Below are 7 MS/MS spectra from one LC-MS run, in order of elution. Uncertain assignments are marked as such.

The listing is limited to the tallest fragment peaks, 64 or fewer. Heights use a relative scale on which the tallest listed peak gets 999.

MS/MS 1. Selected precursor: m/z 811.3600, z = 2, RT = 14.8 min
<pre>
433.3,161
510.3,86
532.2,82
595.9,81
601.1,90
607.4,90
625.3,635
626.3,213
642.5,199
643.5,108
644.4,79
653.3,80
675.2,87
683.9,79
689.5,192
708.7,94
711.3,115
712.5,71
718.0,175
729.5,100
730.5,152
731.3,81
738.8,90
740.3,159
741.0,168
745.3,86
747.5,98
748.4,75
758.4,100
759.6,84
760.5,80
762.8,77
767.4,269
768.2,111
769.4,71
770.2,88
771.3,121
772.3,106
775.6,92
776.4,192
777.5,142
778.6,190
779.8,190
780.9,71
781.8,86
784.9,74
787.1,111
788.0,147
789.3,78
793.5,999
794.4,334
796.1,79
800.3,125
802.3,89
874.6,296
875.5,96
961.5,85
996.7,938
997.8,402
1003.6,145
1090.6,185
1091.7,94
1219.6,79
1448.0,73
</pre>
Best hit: AALM(+15.99)ESQ(+0.98)GQQQEER (90%) or AALM(+15.99)ESQGQ(+0.98)QQEER (5%)
Localization is not certain.
Monoisotopic mass: 1620.7050 Da; Error: +0.3 ppm; Explained intensity: 16%
Fragment assignments, assuming the first: y(7) = 874.6; y(5) = 689.5; y(9) = 1090.6; y(3) = 433.3; b(7)-H2O = 730.5; y(8) = 1003.6; y(7) M+1 = 875.5; y(9) M+1 = 1091.7; b(7)-H2O M+1 = 731.3; y(10) = 1219.6; y(11)++ = 683.9; b(7) = 748.4

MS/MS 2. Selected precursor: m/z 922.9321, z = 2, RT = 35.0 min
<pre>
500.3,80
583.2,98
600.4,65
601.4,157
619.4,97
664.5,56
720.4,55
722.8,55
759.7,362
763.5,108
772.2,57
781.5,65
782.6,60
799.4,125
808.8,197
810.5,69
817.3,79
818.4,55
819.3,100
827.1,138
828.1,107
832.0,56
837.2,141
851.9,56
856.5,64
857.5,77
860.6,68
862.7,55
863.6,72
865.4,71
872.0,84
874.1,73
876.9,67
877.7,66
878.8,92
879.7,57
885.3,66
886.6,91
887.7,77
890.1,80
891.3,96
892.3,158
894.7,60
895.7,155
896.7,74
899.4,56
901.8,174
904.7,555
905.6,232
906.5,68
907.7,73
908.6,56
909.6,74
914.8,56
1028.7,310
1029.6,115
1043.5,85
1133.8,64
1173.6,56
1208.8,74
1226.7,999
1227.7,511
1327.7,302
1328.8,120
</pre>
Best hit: TAESQ(+0.98)TPTPSATSFFSGK (85%) or none of these (15%)
Monoisotopic mass: 1843.8476 Da; Error: +1.1 ppm; Explained intensity: 41%
Fragment assignments: y(12) = 1226.7; y(12) M+1 = 1227.7; y(10) = 1028.7; y(13) = 1327.7; b(6)-H2O = 601.4; y(16)++ = 837.2; b(8)-H2O = 799.4; y(13) M+1 = 1328.8; y(10) M+1 = 1029.6; y(15)-H2O++ = 763.5; b(6) = 619.4; b(5)-H2O = 500.3; b(8) = 817.3; y(12)-H2O = 1208.8; b(12) = 1173.6; y(13)++ = 664.5

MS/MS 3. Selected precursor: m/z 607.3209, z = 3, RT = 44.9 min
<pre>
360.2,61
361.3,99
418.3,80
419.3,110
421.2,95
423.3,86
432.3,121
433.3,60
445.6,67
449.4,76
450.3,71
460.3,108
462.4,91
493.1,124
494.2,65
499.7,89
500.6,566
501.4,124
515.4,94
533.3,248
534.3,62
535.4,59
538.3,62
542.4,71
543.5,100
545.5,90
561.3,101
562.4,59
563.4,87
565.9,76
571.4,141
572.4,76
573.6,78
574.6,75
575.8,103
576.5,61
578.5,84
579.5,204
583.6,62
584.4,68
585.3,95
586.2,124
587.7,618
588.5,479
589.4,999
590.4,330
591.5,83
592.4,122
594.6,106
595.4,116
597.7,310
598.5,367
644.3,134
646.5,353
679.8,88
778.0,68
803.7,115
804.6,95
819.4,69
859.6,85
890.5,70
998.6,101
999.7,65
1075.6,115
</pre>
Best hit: ISVM(+15.99)GGEQ(+0.98)AANVLATITK (95%)
Monoisotopic mass: 1818.9397 Da; Error: +0.6 ppm; Explained intensity: 26%
Fragment assignments: b(12)++ = 587.7; y(6) = 646.5; y(5) = 533.3; b(13)++ = 644.3; b(11) = 1075.6; b(6) = 561.3; y(3) = 361.3; y(5)-H2O = 515.4; y(4) = 462.4; b(14)++ = 679.8; y(8) = 859.6; y(11)++ = 565.9; b(9) = 890.5; b(8) = 819.4; b(16)-H2O++ = 778.0; b(11)++ = 538.3; y(5) M+1 = 534.3

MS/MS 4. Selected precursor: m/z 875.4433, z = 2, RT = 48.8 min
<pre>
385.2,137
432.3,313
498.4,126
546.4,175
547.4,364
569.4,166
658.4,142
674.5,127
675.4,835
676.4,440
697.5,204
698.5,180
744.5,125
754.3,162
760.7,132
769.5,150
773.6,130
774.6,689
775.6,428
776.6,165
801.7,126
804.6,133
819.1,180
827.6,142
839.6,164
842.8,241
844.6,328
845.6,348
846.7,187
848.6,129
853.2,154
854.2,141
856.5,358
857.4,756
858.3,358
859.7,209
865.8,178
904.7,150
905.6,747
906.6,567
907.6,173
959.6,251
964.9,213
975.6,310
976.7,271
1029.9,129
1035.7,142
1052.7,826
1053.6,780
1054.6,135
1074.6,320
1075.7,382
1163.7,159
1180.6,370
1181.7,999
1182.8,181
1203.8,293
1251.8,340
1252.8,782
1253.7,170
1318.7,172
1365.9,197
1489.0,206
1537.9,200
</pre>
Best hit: IVGDLAQ(+0.98)FMVQN(+0.98)GLSR (65%) or IVGDLAQFMVQ(+0.98)N(+0.98)GLSR (30%)
Localization is not certain.
Fragment assignments, assuming the first: y(10) = 1181.7; y(6) = 675.4; y(9) = 1052.7; y(11) = 1252.8; y(8) = 905.6; y(7) = 774.6; y(6) M+1 = 676.4; y(7) M+1 = 775.6; b(10) = 1075.7; y(5) = 547.4; b(8) = 845.6; y(4) = 432.3; b(11) = 1203.8; b(9)-NH3 = 959.6; b(14) = 1489.0; y(14) = 1537.9; y(12) = 1365.9; b(8) M+1 = 846.7; y(10) M+1 = 1182.8; b(7) = 698.5; y(15)++ = 819.1; b(12) = 1318.7; y(11) M+1 = 1253.7; b(6) = 569.4; y(14)++ = 769.5; y(6)-NH3 = 658.4; b(8)-H2O = 827.6; y(14)-H2O++ = 760.7; b(5) = 498.4

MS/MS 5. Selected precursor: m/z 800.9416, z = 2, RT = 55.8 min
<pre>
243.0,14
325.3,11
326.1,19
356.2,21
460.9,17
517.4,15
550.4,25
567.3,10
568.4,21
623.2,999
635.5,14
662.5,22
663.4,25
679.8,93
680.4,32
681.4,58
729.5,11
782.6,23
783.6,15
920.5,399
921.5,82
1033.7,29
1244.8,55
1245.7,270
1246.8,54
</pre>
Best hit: ELIPN(+0.98)IPFQM(+15.99)LLR (85%) or none of these (15%)
Monoisotopic mass: 1599.8695 Da; Error: -0.5 ppm; Explained intensity: 89%
Fragment assignments: y(10)++ = 623.2; y(7) = 920.5; y(10) = 1245.7; y(11)++ = 679.8; y(7) M+1 = 921.5; b(6) = 681.4; y(10) M+1 = 1246.8; y(8) = 1033.7; b(5)-H2O = 550.4; b(6)-H2O = 663.4; b(3) = 356.2; b(5) = 568.4

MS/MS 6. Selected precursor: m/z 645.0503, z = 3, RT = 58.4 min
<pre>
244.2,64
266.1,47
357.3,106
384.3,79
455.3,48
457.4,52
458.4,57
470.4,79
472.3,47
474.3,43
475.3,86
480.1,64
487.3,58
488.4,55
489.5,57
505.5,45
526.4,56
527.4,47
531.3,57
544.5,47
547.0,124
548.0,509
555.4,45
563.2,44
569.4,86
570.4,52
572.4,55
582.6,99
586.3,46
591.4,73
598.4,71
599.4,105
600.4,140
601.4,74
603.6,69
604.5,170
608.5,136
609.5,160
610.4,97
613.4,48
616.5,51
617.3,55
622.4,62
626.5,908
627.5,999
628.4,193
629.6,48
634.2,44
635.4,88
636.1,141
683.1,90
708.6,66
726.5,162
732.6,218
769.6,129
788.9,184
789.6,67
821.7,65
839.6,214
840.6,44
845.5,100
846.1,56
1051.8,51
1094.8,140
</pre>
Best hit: VTIAQGGVLPN(+0.98)IQ(+0.98)AVLLPK (95%)
Monoisotopic mass: 1932.1296 Da; Error: -0.3 ppm; Explained intensity: 51%
Fragment assignments: b(7) = 627.5; y(10)++ = 548.0; b(15)++ = 732.6; b(9) = 839.6; b(7) M+1 = 628.4; b(16)++ = 788.9; y(11)++ = 604.5; b(8) = 726.5; b(7)-H2O = 609.5; y(10) = 1094.8; y(7) = 769.6; y(3) = 357.3; a(7) = 599.4; b(17)++ = 845.5; y(5) = 569.4; y(4) = 470.4; b(8)-H2O = 708.6; y(2) = 244.2; b(11)++ = 526.4; b(11) = 1051.8; b(9) M+1 = 840.6

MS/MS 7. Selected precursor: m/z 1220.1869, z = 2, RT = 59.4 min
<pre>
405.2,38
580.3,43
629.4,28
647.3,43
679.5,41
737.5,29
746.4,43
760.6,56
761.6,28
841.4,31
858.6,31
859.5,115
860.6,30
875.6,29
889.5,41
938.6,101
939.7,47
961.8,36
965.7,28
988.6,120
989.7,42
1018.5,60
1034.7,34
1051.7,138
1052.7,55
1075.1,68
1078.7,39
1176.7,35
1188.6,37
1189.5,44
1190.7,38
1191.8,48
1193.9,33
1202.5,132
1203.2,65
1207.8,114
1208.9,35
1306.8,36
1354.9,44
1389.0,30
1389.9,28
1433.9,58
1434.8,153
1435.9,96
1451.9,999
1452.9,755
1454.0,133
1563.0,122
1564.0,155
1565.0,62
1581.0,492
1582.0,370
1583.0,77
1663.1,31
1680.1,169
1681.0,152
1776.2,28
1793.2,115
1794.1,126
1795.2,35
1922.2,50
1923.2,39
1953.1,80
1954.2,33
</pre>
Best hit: YQLLQ(+0.98)LVEPFGVISNHLILNK (98%)
Monoisotopic mass: 2438.3573 Da; Error: +0.8 ppm; Explained intensity: 78%
Fragment assignments: y(13) = 1451.9; y(13) M+1 = 1452.9; y(14) = 1581.0; y(14) M+1 = 1582.0; y(15) = 1680.1; y(13)-NH3 = 1434.8; y(15) M+1 = 1681.0; y(9) = 1051.7; y(16) M+1 = 1794.1; y(14)-H2O = 1563.0; b(8) = 988.6; y(16) = 1793.2; b(7) = 859.5; y(11) = 1207.8; y(8) = 938.6; y(13)-NH3 M+1 = 1435.9; b(17) = 1953.1; y(13)-H2O = 1433.9; b(6) = 760.6; y(9) M+1 = 1052.7; y(17) = 1922.2; y(8) M+1 = 939.7; y(12) = 1354.9; b(5) = 647.3; b(8) M+1 = 989.7; y(17) M+1 = 1923.2; b(3) = 405.2; y(17)++ = 961.8; y(11) M+1 = 1208.9; y(9)-NH3 = 1034.7; b(17) M+1 = 1954.2; y(15)-NH3 = 1663.1; b(7)-H2O = 841.4; b(7) M+1 = 860.6; y(6) = 737.5; b(5)-H2O = 629.4; b(6) M+1 = 761.6; y(16)-NH3 = 1776.2

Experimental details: Species sampled: Homo sapiens. The study maps proteins bound to the long non-coding RNA TUG1 in HEK293T cells by CRISPR-guided proximity biotinylation (CARPID) followed by quantitative mass spectrometry, under normal conditions and after camptothecin treatment. MALAT1-targeted CARPID serves as a specificity comparison. Peptides were generated by digestion with trypsin. Expect fragment mass errors of up to 0.5 m/z.